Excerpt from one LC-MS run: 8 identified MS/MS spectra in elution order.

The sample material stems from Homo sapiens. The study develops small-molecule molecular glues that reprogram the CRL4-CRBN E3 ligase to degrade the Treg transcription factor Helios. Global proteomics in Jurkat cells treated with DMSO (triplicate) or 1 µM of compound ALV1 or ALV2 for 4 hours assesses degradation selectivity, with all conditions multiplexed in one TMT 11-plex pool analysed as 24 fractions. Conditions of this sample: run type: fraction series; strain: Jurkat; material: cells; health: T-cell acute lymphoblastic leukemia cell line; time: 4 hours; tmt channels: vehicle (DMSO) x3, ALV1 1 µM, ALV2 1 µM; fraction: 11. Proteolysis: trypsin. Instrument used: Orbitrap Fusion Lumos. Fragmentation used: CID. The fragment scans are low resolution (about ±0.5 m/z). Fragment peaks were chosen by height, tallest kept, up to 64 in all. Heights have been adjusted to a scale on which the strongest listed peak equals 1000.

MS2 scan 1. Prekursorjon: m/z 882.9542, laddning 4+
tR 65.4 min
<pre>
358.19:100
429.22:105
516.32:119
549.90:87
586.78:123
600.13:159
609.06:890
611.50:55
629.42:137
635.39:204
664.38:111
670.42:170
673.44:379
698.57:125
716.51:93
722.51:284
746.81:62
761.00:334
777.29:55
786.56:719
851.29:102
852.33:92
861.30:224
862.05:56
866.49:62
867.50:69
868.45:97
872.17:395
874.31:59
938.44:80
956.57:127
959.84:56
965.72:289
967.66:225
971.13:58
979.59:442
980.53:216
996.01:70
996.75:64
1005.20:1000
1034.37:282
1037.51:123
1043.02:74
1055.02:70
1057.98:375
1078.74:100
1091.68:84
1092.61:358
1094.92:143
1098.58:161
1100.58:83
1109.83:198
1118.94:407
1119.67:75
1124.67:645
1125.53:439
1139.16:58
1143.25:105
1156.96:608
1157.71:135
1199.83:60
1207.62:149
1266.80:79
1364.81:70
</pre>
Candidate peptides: {"[+229.1629]-QASISYTGPTERPPNEPEETPVQRPSLYR": "99%"}
Mods: a TMT 6/10/11-plex tag on the N-terminus
Precursor mass error: +0.8 ppm
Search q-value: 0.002
Precursor neutral mass: 3527.788 Da
Matched peaks:
358.19: b1
429.22: b2
516.32: b3
609.06: y10²⁺
611.50: b4-H2O
629.42: b4
635.39: y5
670.42: y17³⁺
673.44: y11²⁺
716.51: b5
722.51: y18³⁺
761.00: b12²⁺
786.56: y13²⁺
851.29: y14²⁺
956.57: y16²⁺
965.72: b24³⁺
967.66: y25³⁺
979.59: b16²⁺
996.01: y17-H2O²⁺
1005.20: y17²⁺
1034.37: y27³⁺
1037.51: b8
1057.98: y28³⁺
1092.61: b18²⁺
1098.58: y9-NH3
1118.94: b28³⁺
1156.96: b19²⁺
1207.62: b20²⁺ or a10
1364.81: b11

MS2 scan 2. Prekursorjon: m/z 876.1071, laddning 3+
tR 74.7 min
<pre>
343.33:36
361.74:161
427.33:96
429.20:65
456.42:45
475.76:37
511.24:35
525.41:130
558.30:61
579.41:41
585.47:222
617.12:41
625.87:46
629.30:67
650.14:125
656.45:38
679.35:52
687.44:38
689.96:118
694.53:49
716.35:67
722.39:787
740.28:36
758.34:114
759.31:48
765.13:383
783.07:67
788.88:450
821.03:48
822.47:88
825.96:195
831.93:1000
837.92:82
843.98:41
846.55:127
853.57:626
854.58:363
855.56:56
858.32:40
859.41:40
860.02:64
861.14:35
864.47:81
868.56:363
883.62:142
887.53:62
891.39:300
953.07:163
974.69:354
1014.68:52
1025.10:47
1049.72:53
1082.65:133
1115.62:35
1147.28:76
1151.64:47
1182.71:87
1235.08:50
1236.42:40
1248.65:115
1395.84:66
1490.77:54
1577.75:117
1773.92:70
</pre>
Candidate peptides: {"[+229.1629]-ILEHMPVSNQK[+229.1629]PDTDEAED": "99%"}
Mods: a TMT 6/10/11-plex tag on the N-terminus and a TMT 6/10/11-plex tag on K11
Precursor mass error: -0.1 ppm
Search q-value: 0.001
Precursor neutral mass: 2625.299 Da
Matched peaks:
343.33: b1
361.74: b4²⁺
427.33: b5²⁺
456.42: b2
475.76: b6²⁺
525.41: b7²⁺
585.47: b3
625.87: b9²⁺
650.14: b13³⁺
679.35: y6
689.96: b10²⁺
694.53: a4
722.39: b15³⁺ or b4
765.13: b16³⁺
788.88: b17³⁺ or y12²⁺
831.93: b18³⁺
853.57: b5
854.58: b5+i
868.56: b11²⁺
887.53: y14²⁺
891.39: y8
953.07: y15²⁺
974.69: b13²⁺
1025.10: b14²⁺
1049.72: b7
1082.65: b15²⁺
1147.28: b16²⁺
1182.71: b17²⁺
1248.65: y9
1490.77: y11
1577.75: y12
1773.92: y14

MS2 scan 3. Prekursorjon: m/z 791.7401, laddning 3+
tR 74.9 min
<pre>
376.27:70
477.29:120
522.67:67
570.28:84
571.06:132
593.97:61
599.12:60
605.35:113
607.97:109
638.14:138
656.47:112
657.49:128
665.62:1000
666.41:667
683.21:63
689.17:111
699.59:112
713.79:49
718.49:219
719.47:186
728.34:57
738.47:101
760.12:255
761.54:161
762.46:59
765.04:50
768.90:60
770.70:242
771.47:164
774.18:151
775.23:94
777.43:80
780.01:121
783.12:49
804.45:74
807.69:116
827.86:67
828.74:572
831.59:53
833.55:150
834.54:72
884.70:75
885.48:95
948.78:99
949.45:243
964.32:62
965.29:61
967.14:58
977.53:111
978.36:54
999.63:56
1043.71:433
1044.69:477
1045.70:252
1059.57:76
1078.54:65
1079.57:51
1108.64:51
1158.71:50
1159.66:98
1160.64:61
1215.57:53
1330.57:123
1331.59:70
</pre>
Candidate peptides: {"[+229.1629]-FHMDSETHDPIDLQTK[+229.1629] isolated at M+1": "99%"}
Mods: a TMT 6/10/11-plex tag on the N-terminus and a TMT 6/10/11-plex tag on K16
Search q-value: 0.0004
Precursor neutral mass: 2372.198 Da (M+1 peak)
Matched peaks:
376.27: y1
477.29: y2
605.35: y3
607.97: b8²⁺
656.47: b9-H2O²⁺
665.62: b9²⁺
713.79: b10²⁺
718.49: y4
761.54: b11-H2O²⁺
770.70: b11²⁺
827.86: b12²⁺
833.55: y5
834.54: y5+i
884.70: b13²⁺
948.78: b14²⁺
1043.71: y7
1059.57: b7-H2O
1158.71: y8

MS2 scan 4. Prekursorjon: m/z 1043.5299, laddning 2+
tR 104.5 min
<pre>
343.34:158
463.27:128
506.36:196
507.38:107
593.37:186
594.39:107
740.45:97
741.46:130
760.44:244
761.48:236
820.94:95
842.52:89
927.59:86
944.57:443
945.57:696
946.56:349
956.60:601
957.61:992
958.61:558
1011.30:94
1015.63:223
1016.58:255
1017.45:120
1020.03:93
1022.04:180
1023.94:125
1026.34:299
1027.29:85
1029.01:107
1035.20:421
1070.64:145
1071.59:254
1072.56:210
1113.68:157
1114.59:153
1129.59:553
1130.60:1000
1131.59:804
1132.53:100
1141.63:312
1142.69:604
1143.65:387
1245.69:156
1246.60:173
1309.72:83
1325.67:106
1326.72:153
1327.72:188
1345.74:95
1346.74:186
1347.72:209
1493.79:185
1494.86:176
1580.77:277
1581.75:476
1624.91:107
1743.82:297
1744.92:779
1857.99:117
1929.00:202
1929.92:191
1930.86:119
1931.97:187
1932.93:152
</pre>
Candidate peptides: {"[+229.1629]-IYSFTDN[+0.9840]APSPSIGGSSR": "85%", "[+229.1629]-IYSFTDNAPSPSIGGSSR isolated at M+1": "5%"}
The 1 Da shift has two readings: isotope or deamidation.
Mods: a TMT 6/10/11-plex tag on the N-terminus and deamidation on N7
Precursor mass error: +11.3 ppm
Precursor neutral mass: 2085.045 Da
Matched peaks (best match):
343.34: b1
463.27: y5
506.36: b2
593.37: b3
740.45: b4
760.44: y8
927.59: y10-NH3
944.57: y10
956.60: b6
1015.63: y11
1071.59: b7
1072.56: b7+i
1113.68: y12-NH3
1130.60: y12
1131.59: y12+i
1142.69: b8
1143.65: b8+i
1245.69: y13
1309.72: b10-NH3
1326.72: b10
1346.74: y14
1493.79: y15
1494.86: y15+i
1580.77: y16
1743.82: y17

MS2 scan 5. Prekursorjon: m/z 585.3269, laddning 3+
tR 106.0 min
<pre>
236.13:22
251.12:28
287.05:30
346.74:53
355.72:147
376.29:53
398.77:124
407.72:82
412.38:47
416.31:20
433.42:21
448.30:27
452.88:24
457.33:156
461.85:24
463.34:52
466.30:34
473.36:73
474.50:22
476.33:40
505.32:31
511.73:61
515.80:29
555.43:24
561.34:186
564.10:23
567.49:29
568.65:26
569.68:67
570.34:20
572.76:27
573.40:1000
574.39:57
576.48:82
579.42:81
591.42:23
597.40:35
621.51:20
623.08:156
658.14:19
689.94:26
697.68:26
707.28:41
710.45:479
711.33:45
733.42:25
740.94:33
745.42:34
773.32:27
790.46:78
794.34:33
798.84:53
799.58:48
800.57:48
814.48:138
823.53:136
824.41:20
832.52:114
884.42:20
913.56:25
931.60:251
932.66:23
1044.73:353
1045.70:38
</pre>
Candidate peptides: {"[+229.1629]-MSIPSSVIHPAMVR": "99%"}
Mods: a TMT 6/10/11-plex tag on the N-terminus
Precursor mass error: +0.4 ppm
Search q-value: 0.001
Precursor neutral mass: 1752.959 Da
Matched peaks:
355.72: y6²⁺
398.77: y11³⁺
412.38: y7²⁺
448.30: b2
457.33: b7-H2O²⁺
461.85: y8²⁺
466.30: b7²⁺
476.33: y4
505.32: y9²⁺
561.34: b3
573.40: y5
574.39: y5+i
579.42: prec-H2O³⁺
591.42: b9²⁺
597.40: y11²⁺
710.45: y6
711.33: y6+i
740.94: b12²⁺
745.42: b5
790.46: b13²⁺
814.48: b6-H2O
823.53: y7
824.41: y7+i
832.52: b6
913.56: b7-H2O
931.60: b7
932.66: b7+i
1044.73: b8
1045.70: b8+i

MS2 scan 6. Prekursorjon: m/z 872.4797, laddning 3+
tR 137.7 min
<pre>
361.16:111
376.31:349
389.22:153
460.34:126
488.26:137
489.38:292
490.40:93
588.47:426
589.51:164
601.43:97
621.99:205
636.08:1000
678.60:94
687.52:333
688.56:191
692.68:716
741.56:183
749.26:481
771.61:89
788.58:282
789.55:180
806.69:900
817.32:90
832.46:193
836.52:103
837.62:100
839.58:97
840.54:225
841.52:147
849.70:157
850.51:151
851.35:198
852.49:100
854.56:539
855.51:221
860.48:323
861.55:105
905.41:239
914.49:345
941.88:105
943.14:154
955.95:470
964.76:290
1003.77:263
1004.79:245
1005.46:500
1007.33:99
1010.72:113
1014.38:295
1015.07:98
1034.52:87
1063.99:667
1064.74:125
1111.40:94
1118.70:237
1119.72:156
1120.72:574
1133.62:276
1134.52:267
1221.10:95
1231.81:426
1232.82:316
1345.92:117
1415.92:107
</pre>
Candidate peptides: {"[+229.1629]-ELESEGC[+57.0215]VHILDSQTVVLK[+229.1629] isolated at M+1": "98%"}
Mods: a TMT 6/10/11-plex tag on the N-terminus, carbamidomethylation on C7 and a TMT 6/10/11-plex tag on K19
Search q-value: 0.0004
Precursor neutral mass: 2614.417 Da (M+1 peak)
Matched peaks:
376.31: y1
489.38: y2
490.40: y2+i
588.47: y3
589.51: y3+i
601.43: b3
636.08: b9²⁺
687.52: y4
688.56: y4+i
692.68: b10²⁺
741.56: y11²⁺
749.26: b11²⁺
788.58: y5
789.55: y5+i
806.69: b12²⁺
817.32: b5
1003.77: y7
1014.38: b16²⁺
1034.52: b7
1063.99: b17²⁺
1118.70: y8
1119.72: y8+i
1133.62: b8
1231.81: y9
1232.82: y9+i

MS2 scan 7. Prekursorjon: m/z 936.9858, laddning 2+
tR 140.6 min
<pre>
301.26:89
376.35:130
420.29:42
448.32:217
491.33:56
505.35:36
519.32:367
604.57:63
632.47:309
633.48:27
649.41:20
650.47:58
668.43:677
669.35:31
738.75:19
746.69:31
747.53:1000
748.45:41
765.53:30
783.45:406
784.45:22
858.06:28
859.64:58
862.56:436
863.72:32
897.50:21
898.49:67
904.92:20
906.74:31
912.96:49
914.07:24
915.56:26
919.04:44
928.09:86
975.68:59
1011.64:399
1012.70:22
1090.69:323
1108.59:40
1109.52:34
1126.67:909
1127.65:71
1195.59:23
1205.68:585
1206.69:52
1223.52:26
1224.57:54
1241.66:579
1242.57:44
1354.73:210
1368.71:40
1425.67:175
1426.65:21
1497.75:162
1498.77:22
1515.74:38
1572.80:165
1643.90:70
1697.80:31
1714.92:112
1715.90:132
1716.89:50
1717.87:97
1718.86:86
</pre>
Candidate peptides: {"[+229.1629]-AFALN[+0.9840]DLDDYEK[+229.1629]": "99%"}
Mods: a TMT 6/10/11-plex tag on the N-terminus, deamidation on N5 and a TMT 6/10/11-plex tag on K12
Precursor mass error: +0.6 ppm
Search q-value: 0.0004
Precursor neutral mass: 1871.957 Da
Matched peaks:
301.26: b1
376.35: y1
420.29: a2
448.32: b2
491.33: a3
505.35: y2
519.32: b3
604.57: a4
632.47: b4
633.48: b4+i
650.47: y3-H2O
668.43: y3
669.35: y3+i
747.53: b5
748.45: b5+i
765.53: y4-H2O
783.45: y4
784.45: y4+i
862.56: b6
863.72: b6+i
898.49: y5
928.09: prec-H2O²⁺
975.68: b7
1011.64: y6
1012.70: y6+i
1090.69: b8
1108.59: y7-H2O
1126.67: y7
1127.65: y7+i
1205.68: b9
1206.69: b9+i
1224.57: y8-NH3
1241.66: y8
1242.57: y8+i
1354.73: y9
1368.71: b10
1425.67: y10
1426.65: y10+i
1497.75: b11
1498.77: b11+i
1572.80: y11

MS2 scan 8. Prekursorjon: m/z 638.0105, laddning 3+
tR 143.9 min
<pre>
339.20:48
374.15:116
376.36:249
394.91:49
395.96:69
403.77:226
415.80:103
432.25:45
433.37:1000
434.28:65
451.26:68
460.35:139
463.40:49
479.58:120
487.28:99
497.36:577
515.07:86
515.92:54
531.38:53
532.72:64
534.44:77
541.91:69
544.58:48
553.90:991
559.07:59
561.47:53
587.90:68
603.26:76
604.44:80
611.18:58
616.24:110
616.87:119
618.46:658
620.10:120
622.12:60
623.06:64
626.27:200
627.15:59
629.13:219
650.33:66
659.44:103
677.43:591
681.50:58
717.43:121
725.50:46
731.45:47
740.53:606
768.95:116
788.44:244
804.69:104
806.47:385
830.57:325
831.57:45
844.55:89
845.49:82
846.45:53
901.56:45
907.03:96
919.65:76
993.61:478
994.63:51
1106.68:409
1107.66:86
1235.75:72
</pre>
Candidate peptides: {"[+229.1629]-EMLNLYIEN[+0.9840]EGK[+229.1629]": "98%"}
Mods: a TMT 6/10/11-plex tag on the N-terminus, deamidation on N9 and a TMT 6/10/11-plex tag on K12
Precursor mass error: +1.7 ppm
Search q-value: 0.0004
Precursor neutral mass: 1911.010 Da
Matched peaks:
339.20: y4²⁺
376.36: y1
403.77: y5²⁺
415.80: b5²⁺
433.37: y2
434.28: y2+i
451.26: y6-H2O²⁺
460.35: y6²⁺
497.36: b6²⁺
541.91: y7²⁺
553.90: b7²⁺
603.26: b3
618.46: b8²⁺
659.44: y4-H2O
677.43: y4
717.43: b4
731.45: b10-H2O²⁺
740.53: b10²⁺
788.44: y5-H2O
806.47: y5
830.57: b5
831.57: b5+i
901.56: y6-H2O
919.65: y6
993.61: b6
994.63: b6+i
1106.68: b7
1107.66: b7+i
1235.75: b8